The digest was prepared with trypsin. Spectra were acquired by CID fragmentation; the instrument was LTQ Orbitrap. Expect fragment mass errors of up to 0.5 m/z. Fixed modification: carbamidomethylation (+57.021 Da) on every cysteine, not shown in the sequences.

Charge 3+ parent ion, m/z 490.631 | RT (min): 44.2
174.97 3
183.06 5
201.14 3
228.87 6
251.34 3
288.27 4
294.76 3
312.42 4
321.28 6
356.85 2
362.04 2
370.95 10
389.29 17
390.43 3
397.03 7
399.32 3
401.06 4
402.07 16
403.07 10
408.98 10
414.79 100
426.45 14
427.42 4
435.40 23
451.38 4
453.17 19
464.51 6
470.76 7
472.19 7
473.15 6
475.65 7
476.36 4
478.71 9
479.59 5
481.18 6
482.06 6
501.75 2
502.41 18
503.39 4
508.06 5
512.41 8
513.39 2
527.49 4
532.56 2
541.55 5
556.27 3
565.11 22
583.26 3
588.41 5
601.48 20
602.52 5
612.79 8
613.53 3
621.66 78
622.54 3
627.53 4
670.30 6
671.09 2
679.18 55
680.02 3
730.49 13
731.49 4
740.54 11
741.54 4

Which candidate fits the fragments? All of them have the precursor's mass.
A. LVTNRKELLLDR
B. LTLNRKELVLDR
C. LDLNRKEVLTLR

Option C. A count of matched b and y ions gives 4 for A, 5 for B and 17 for C.

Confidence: very strong, 99%
Matched peaks: y_2 = 288.27, y_3 = 389.29, y_4 = 502.41, y_5 = 601.48, y_6 = 730.49, y_9(2+) = 565.11, y_10(2+) = 621.66, y_10(3+) = 414.79, y_11(2+) = 679.18, y_11(3+) = 453.17, b_6 = 740.54, b_6(2+) = 370.95, b_7(2+) = 435.40, b_7-18(2+) = 426.45, a_2 = 201.14, y_3 M+1 = 390.43, y_4 M+1 = 503.39, y_5 M+1 = 602.52, y_6 M+1 = 731.49, b_6 M+1 = 741.54